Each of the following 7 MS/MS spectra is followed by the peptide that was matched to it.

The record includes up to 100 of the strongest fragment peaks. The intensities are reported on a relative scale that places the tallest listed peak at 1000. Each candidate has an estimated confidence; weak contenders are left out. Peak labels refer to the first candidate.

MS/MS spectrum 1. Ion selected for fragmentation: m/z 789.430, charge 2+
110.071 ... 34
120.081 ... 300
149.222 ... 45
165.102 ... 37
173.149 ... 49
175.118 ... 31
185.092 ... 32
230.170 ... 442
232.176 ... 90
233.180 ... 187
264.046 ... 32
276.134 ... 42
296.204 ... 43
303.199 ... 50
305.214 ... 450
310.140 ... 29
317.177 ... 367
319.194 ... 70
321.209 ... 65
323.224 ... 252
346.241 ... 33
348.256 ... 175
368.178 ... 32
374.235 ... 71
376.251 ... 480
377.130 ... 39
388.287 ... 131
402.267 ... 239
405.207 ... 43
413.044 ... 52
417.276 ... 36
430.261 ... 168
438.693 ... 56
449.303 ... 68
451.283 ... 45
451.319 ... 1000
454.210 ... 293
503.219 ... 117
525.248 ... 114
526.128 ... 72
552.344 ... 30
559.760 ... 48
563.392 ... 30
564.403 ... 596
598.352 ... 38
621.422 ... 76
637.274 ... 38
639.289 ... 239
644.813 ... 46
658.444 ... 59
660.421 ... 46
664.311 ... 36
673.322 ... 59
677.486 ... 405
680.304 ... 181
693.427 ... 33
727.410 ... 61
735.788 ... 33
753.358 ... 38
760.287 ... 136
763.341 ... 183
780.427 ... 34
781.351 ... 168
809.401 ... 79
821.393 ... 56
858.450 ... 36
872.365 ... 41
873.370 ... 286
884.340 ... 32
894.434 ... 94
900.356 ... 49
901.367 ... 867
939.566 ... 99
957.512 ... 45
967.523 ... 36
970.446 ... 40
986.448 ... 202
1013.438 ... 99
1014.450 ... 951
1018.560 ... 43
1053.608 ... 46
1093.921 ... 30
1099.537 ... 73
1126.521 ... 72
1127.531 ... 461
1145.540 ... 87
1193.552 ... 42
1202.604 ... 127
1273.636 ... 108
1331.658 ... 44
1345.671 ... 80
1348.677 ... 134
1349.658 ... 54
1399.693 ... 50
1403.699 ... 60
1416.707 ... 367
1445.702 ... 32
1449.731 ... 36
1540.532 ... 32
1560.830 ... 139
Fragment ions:
  451.319 y1
  564.403 y2
  677.486 y3
  939.566 y5
  1053.608 y6
  1202.604 y7
  376.251 b1
  525.248 b2
  639.289 b3
  901.367 b5
  1014.450 b6
  1127.531 b7
  884.340 b5-NH3
  348.256 a1
  873.370 a5
  1099.537 a7
  780.427 p-H2O^2
  264.046 internal C[+45.9877]N
  377.130 internal NC[+45.9877]L
  413.044 internal C[+45.9877]NC[+45.9877]
  526.128 internal C[+45.9877]NC[+45.9877]L
  305.214 whole tag
Hits:
1. [+304.2071]-AC[+45.9877]NC[+45.9877]LLLK[+304.2071]: 0.90

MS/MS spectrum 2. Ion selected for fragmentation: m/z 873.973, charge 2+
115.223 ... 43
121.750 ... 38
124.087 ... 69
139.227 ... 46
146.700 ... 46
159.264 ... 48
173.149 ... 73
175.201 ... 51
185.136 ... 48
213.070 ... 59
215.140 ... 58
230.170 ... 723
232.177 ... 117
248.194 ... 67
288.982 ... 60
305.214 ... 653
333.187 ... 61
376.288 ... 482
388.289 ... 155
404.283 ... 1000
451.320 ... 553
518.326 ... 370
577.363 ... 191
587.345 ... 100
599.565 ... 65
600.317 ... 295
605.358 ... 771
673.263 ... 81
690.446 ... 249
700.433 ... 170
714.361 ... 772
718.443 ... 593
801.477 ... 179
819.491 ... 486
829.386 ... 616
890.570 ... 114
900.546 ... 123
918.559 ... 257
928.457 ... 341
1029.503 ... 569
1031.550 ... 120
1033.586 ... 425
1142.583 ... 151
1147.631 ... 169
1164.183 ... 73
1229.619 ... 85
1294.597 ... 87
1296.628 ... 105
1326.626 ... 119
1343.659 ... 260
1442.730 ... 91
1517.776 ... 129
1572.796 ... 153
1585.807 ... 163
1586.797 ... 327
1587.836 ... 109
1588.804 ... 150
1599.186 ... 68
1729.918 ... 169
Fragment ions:
  451.320 y1
  600.317 y2
  714.361 y3
  829.386 y4
  928.457 y5
  1029.503 y6
  1142.583 y7
  1229.619 y8
  1343.659 y9
  404.283 b1
  518.326 b2
  605.358 b3
  718.443 b4
  819.491 b5
  918.559 b6
  1033.586 b7
  1147.631 b8
  1296.628 b9
  1326.626 y9-NH3
  587.345 b3-H2O
  700.433 b4-H2O
  801.477 b5-H2O
  900.546 b6-H2O
  376.288 a1
  577.363 a3
  690.446 a4
  890.570 a6
  215.140 internal IT
  305.214 whole tag
Hits:
1. [+304.2071]-VNSITVDNC[+45.9877]K[+304.2071]: 0.90

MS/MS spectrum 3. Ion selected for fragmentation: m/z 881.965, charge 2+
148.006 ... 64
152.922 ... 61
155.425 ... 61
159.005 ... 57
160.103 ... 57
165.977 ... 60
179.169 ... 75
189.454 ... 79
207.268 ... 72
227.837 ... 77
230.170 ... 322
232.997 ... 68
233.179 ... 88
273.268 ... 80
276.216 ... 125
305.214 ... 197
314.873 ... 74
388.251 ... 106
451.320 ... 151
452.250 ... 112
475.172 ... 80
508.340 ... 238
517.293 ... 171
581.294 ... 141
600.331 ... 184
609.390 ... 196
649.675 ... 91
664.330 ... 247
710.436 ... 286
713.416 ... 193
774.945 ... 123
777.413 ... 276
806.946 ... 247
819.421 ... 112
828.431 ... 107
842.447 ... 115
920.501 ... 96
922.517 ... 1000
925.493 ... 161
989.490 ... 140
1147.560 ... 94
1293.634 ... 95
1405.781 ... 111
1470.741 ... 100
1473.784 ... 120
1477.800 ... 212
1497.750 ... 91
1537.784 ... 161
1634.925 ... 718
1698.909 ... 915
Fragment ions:
  451.320 y1
  508.340 y2
  609.390 y3
  710.436 y4
  922.517 y6
  452.250 b1
  581.294 b2
  517.293 b2-CH4SO
  664.330 b3-CH4SO
  777.413 b4-CH4SO
  989.490 b6-CH4SO
  305.214 whole tag
Hits:
1. (+304.21)-M(+15.99)EM(+15.99)LPDTTGK(+304.21): 0.99

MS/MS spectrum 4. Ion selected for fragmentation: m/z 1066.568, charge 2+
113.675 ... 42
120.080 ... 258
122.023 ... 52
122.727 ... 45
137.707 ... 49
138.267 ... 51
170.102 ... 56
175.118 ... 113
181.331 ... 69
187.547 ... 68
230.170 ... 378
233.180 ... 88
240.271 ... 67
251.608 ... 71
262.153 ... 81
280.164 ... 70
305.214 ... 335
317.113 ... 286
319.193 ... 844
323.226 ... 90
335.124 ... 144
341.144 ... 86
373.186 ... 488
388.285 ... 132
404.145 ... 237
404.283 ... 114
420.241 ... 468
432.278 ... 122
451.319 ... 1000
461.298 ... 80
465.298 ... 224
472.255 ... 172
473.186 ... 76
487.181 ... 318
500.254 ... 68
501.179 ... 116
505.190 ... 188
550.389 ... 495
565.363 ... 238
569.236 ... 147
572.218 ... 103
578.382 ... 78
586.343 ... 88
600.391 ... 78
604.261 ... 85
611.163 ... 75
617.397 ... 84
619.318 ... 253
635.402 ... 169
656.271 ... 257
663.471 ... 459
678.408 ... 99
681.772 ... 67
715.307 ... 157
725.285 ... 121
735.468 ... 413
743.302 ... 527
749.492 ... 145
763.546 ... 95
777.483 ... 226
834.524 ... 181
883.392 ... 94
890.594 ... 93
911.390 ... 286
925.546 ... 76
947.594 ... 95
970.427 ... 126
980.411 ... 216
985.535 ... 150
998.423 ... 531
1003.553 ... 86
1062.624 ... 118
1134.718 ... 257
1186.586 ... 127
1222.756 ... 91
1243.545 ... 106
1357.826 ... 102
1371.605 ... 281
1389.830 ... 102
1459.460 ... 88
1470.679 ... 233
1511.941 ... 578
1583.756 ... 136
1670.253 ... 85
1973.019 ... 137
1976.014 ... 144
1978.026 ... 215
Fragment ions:
  451.319 y1
  550.389 y2
  663.471 y3
  890.594 y5
  1134.718 y7
  1389.830 y10
  420.241 b1
  569.236 b2
  656.271 b3
  743.302 b4
  911.390 b6
  998.423 b7
  725.285 b4-H2O
  980.411 b7-H2O
  715.307 a4
  883.392 a6
  970.427 a7
  373.186 internal PFQ
  472.255 internal PFQV
  500.254 internal PASPF
  120.080 immonium F
  305.214 whole tag
Hits:
1. [+304.2071]-DC[+45.9877]SSPASPFQVLVK[+304.2071]: 0.90

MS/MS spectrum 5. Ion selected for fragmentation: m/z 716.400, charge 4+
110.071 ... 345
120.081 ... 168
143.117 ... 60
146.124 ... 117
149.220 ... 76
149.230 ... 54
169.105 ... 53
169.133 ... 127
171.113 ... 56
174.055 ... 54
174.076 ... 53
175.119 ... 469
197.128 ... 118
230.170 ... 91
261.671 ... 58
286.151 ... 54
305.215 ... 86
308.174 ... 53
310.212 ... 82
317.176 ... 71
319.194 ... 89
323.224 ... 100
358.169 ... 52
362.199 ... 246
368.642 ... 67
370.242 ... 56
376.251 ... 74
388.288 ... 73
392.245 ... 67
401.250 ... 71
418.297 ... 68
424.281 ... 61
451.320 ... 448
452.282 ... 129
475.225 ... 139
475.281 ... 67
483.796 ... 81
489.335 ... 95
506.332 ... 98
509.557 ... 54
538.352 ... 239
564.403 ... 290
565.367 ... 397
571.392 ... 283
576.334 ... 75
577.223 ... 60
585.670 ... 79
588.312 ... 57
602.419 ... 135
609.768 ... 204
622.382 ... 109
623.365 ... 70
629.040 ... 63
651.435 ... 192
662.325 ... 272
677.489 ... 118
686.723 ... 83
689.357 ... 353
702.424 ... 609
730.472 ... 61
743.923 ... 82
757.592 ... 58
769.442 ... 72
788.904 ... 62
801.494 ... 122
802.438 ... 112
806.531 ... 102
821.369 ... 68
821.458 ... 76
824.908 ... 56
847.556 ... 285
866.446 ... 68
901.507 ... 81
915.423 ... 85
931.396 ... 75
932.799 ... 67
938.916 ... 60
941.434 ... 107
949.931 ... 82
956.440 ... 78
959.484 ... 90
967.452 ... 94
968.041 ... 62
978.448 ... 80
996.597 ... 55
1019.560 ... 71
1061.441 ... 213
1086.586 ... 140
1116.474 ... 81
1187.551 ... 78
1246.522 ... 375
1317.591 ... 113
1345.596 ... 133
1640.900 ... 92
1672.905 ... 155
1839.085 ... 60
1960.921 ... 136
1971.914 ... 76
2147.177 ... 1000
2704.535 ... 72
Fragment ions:
  451.320 y1
  538.352 y2
  651.435 y3
  847.556 y5
  424.281 y5^2
  452.282 b1
  565.367 b2
  702.424 b3
  801.494 b4
  401.250 b4^2
  866.446 b12^2
  392.245 b4-H2O^2
  310.212 internal PVI
  110.071 immonium H
  120.081 immonium F
  305.215 whole tag
Hits:
1. (+304.21)-FLHVPDTFEGHFQGVPVISK(+304.21): 0.90

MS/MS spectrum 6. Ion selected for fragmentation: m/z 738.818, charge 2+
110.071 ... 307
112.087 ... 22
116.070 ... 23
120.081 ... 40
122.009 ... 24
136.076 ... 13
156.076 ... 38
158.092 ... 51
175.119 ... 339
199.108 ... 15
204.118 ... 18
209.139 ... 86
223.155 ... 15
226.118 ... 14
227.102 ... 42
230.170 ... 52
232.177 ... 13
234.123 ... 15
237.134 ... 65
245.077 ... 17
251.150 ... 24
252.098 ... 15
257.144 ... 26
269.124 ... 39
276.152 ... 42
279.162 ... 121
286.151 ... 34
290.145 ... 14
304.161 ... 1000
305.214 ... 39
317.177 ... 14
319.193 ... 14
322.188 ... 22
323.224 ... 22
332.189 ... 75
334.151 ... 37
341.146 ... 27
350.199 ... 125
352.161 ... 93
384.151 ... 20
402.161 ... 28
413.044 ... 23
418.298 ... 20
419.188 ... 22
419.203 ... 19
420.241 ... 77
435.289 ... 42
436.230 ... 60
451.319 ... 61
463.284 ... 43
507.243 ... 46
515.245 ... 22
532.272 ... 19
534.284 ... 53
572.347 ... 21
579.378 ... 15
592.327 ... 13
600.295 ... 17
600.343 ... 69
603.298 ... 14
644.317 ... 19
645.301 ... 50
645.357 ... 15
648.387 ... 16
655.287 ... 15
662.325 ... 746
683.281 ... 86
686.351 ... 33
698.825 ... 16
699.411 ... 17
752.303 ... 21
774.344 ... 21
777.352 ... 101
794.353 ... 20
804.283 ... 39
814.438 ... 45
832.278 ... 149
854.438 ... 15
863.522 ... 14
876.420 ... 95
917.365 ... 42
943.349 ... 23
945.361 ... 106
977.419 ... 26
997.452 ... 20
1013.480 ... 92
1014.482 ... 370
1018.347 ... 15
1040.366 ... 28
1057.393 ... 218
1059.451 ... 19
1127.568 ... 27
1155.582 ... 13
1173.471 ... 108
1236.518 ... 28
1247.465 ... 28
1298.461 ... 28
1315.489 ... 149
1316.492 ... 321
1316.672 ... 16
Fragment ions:
  175.119 y1
  304.161 y2
  419.188 y3
  532.272 y4
  645.357 y5
  794.353 y6
  943.349 y7
  1057.393 y8
  420.241 b1
  534.284 b2
  683.281 b3
  832.278 b4
  945.361 b5
  1173.471 b7
  158.092 y1-NH3
  286.151 y2-H2O
  402.161 y3-NH3
  515.245 y4-NH3
  1040.366 y8-NH3
  655.287 a3
  804.283 a4
  917.365 a5
  413.044 internal NC[+45.9877]C[+45.9877]
  112.087 immonium R-NH3
  305.214 whole tag
Hits:
1. [+304.2071]-DNC[+45.9877]C[+45.9877]ILDER: 0.90

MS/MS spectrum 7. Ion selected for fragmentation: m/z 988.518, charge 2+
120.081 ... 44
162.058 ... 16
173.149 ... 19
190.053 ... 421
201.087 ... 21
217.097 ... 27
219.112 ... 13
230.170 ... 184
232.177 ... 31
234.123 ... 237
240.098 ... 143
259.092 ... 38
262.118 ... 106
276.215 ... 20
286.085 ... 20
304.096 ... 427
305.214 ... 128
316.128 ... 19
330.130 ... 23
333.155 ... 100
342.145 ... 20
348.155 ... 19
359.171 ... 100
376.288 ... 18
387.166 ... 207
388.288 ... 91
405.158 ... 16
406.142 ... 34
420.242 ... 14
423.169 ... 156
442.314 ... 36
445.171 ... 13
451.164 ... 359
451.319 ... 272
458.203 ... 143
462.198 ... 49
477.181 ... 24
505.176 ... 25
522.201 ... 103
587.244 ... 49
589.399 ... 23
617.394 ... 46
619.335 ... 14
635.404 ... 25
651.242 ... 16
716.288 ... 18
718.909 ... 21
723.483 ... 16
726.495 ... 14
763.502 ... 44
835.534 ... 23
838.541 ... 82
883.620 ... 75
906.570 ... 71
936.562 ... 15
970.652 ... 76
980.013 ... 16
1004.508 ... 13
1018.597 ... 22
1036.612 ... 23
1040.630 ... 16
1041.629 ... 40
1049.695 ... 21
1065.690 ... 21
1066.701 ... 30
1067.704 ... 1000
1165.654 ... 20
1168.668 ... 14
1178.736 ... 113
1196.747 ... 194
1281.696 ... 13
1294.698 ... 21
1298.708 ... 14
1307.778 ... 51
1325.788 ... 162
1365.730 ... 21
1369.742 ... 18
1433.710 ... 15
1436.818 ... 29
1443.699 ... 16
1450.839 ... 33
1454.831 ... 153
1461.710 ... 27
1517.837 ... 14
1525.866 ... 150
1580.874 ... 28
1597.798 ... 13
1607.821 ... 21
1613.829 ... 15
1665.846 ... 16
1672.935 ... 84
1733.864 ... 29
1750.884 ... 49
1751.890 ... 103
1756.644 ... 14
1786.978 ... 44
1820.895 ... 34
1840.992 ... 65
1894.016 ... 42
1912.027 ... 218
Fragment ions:
  451.319 y1
  883.620 y2
  970.652 y3
  1067.704 y4
  1196.747 y5
  1325.788 y6
  1454.831 y7
  1525.866 y8
  1672.935 y9
  1786.978 y10
  190.053 b1
  304.096 b2
  451.164 b3
  522.201 b4
  651.242 b5
  1049.695 y4-H2O
  1178.736 y5-H2O
  1307.778 y6-H2O
  1436.818 y7-H2O
  718.909 y7-H2O^2
  240.098 b2-CH4SO
  286.085 b2-H2O
  387.166 b3-CH4SO
  458.203 b4-CH4SO
  505.176 b4-NH3
  587.244 b5-CH4SO
  716.288 b6-CH4SO
  1461.710 b10-CH4SO
  162.058 a1
  423.169 a3
  201.087 internal AE
  219.112 internal FA
  234.123 internal NF-CO
  259.092 internal EE
  262.118 internal NF
  330.130 internal AEE
  333.155 internal NFA
  348.155 internal FAE
  462.198 internal NFAE
  617.394 internal PSK(+304.21)
  120.081 immonium F
  305.214 whole tag
Hits:
1. (+42.01)-M(+15.99)NFAEEEPSK(+304.21)K(+304.21): 0.99

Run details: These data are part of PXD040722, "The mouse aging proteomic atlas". The sample comes from Mus musculus. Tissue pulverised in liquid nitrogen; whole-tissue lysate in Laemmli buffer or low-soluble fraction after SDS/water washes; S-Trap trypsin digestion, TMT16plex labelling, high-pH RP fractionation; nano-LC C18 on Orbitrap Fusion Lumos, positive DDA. The sample was digested using trypsin. Recorded on Orbitrap Fusion Lumos.